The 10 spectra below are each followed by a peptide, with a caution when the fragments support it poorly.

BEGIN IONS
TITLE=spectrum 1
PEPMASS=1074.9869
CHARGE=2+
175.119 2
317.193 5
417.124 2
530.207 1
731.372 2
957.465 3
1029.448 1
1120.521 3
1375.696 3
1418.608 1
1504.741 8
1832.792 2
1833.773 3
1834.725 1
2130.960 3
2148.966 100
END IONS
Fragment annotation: y1 +R at 175.119, y3 +AA at 317.193, y7 at 731.372, y9 +PE at 957.465, y10 +Y at 1120.521, y12 +VR at 1375.696, y13 +E at 1504.741, b3 +C[+39.9949]SW at 417.124, b4 +L at 530.207, b8 at 1029.448, b11 +YPE at 1418.608, b15 at 1832.792, p at 2148.966
Proposed peptides:
1. C[+39.9949]SWLDEVRYPELGEDAAR, 70%

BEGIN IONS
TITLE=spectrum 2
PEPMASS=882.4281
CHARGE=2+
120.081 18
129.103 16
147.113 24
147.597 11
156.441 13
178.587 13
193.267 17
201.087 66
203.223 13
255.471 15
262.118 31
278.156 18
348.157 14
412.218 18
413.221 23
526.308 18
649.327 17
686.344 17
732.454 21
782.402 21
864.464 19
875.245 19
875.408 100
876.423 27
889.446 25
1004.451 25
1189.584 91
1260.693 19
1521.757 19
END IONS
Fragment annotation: y1 +K at 147.113, y2 +M at 278.156, y5 +LEE at 649.327, y7 +PE at 875.408, y8 +E at 1004.451, y10 +GK at 1189.584, y13²⁺ +FNL at 782.402, b2 +AE at 201.087, b3 +F at 348.157, b8 at 889.446, y1-H2O at 129.103, internal FN at 262.118, internal GKEP at 412.218, immonium F at 120.081
Proposed peptides:
1. AEFNLGKEPELEEMK, 99%
Chemical formula: C77H122N18O27S

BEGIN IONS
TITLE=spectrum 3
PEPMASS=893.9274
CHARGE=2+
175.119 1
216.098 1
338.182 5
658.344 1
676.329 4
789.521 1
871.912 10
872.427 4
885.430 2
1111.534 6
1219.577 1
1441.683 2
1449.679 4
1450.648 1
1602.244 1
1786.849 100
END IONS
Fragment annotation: y1 +R at 175.119, y2 +Y at 338.182, y9 at 1111.534, b2 +TN at 216.098, b6 at 676.329, b11 at 1219.577, b13 +TE at 1449.679, p-NH3²⁺ at 885.430, p at 1786.849
Proposed peptides:
1. TNLPIDLTEAETEYR with a sodium ion in place of a proton (+21.982 Da); the site is not settled, 40%

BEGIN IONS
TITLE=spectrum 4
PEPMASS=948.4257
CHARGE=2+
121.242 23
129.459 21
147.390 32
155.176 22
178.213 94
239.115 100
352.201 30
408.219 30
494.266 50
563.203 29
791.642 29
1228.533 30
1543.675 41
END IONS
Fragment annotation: y14 at 1543.675, b2 +TH at 239.115, b3 +L at 352.201
Proposed peptides:
1. THLSAENLSEDSGYSER with an M+1 precursor, 60%

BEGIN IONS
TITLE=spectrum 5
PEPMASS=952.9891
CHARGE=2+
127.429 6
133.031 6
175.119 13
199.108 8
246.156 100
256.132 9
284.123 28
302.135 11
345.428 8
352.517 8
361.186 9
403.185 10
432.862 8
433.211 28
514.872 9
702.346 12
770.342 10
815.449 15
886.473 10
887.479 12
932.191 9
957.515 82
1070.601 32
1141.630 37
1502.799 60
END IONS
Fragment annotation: y1 +R at 175.119, y2 +A at 246.156, y3 +N[+0.9840] at 361.186, y6 +NIN at 702.346, y7 +L at 815.449, y8 +A at 886.473, y9 +A at 957.515, y10 +L at 1070.601, y11 +A at 1141.630, y14 +PTY at 1502.799, b3 +DSV at 302.135, b4 +T at 403.185, b3-H2O at 284.123, internal TP at 199.108, internal PTYA at 433.211
Proposed peptides:
1. DSVTPTYALAALNINN[+0.9840]AR, 98%
Chemical formula: C82H133N23O29

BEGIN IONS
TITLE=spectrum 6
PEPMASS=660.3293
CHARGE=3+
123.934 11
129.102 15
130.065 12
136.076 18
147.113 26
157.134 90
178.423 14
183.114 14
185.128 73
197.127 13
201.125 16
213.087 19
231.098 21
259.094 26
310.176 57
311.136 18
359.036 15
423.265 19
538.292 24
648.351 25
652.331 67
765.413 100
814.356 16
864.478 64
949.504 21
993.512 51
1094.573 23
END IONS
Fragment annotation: y1 +K at 147.113, y2 +Y at 310.176, y3 +I at 423.265, y4 +N[+0.9840] at 538.292, y5 +N at 652.331, y6 +I at 765.413, y7 +V at 864.478, y8 +E at 993.512, y9 +T at 1094.573, b2 +AL at 185.128, b9 at 814.356, y1-H2O at 129.102, a2 at 157.134, internal TE-H2O at 213.087, internal TE at 231.098, immonium Y at 136.076
Proposed peptides:
1. ALADNSGANATEVINN[+0.9840]IYK, 85%
2. ALADNSGANATEVIN[+0.9840]NIYK, 10%
The doubt is over which residue is modified.
Chemical formula: C84H135N23O32

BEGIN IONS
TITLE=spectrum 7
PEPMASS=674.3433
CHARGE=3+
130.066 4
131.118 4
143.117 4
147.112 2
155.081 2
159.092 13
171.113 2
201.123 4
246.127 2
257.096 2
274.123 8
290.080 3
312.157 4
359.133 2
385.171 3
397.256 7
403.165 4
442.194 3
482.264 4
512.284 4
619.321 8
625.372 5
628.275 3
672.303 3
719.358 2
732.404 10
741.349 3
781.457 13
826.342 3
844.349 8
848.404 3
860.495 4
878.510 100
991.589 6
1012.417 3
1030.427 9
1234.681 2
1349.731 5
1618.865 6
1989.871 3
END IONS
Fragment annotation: y1 +K at 147.112, y3 +HL at 397.256, y4 +D at 512.284, y5 +L at 625.372, y7 +GV at 781.457, y8 +P at 878.510, y9 +L at 991.589, y11 +GW at 1234.681, y12 +N[+0.9840] at 1349.731, y15 +PTA at 1618.865, b2 +LC[+57.0215] at 274.123, b3 +E at 403.165, b6 +PTA at 672.303, b8 +N[+0.9840]G at 844.349, b9 +W at 1030.427, y8-H2O at 860.495, b8-H2O at 826.342, b9-H2O at 1012.417, a2 at 246.127, internal PG at 155.081, internal C[+57.0215]E at 290.080, internal N[+0.9840]GW at 359.133, internal PTAN[+0.9840] at 385.171, internal PTAN[+0.9840]G at 442.194, internal PGVLD at 482.264, internal PGVLDH at 619.321, internal PTAN[+0.9840]GW at 628.275, immonium W at 159.092
Proposed peptides:
1. LC[+57.0215]EPTAN[+0.9840]GWLPGVLDHLK, 98%
Chemical formula: C91H141N23O27S

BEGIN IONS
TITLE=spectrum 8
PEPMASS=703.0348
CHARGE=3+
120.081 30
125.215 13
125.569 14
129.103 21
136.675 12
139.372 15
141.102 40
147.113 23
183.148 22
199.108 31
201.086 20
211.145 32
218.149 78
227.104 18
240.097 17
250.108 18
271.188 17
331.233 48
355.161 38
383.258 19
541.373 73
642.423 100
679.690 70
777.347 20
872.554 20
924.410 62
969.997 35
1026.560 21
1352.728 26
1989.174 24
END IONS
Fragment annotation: y1 +K at 147.113, y2 +A at 218.149, y3 +I at 331.233, y5 +PI at 541.373, y5²⁺ at 271.188, y6 +T at 642.423, y17²⁺ at 969.997, b7 at 777.347, b8 +F at 924.410, y1-H2O at 129.103, a2 at 141.102, internal PI-CO at 183.148, internal TP at 199.108, internal AE at 201.086, internal PI at 211.145, immonium F at 120.081
Proposed peptides:
1. APEQVTEFIAEEVTPIIAK plus a sodium ion in place of a proton (+21.982 Da), site not determined, 40%

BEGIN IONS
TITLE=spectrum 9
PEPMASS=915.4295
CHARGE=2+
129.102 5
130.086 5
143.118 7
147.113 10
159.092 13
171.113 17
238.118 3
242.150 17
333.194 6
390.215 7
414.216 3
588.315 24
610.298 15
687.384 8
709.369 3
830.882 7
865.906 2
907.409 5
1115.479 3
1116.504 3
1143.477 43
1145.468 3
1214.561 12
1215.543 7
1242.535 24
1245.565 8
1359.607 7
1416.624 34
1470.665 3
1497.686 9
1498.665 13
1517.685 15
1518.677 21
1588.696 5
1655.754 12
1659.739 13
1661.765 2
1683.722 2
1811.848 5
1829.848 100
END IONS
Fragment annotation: y1 +K at 147.113, y2 +W at 333.194, y3 +G at 390.215, y5 +PT at 588.315, y6 +V at 687.384, y9 +MFE[+21.9819] at 1116.504, y10 +E at 1245.565, y11 +N at 1359.607, y12 +G at 1416.624, y13 +T at 1517.685, y14 +A at 1588.696, y15 +A at 1659.739, y16²⁺ +A at 865.906, b2 +VA at 171.113, b3 +A at 242.150, b11 at 1143.477, b12 +V at 1242.535, b15 +PTG at 1497.686, b16 +W at 1683.722, y1-H2O at 129.102, y1-NH3 at 130.086, a2 at 143.118, a11 at 1115.479, a16 at 1655.754, p at 1829.848, immonium W at 159.092, y13 iso1 at 1518.677
Proposed peptides:
1. VAAATGNEMFEVPTGWK plus a sodium ion in place of a proton (+21.982 Da), site not determined, 90%

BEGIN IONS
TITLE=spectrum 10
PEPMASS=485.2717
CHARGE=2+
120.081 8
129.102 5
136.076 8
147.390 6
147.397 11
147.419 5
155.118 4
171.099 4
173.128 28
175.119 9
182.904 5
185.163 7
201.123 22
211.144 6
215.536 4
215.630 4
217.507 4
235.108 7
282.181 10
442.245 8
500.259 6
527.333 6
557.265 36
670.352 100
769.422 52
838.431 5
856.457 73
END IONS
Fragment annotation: y1 +R at 175.119, y4 +N[-17.0265]GI at 442.245, y5 +D at 557.265, y6 +L at 670.352, y7 +V at 769.422, y8 +S at 856.457, b2 +LS at 201.123, b3-H2O at 282.181, a2 at 173.128
Proposed peptides:
1. LSVLDN[-17.0265]GIR, 70%

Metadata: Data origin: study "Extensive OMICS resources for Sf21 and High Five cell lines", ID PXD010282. Species listed for the study: Spodoptera frugiperda and Trichoplusia ni. Peptides were generated by digestion with trypsin. Note that fragments of known charge are reported as if singly charged.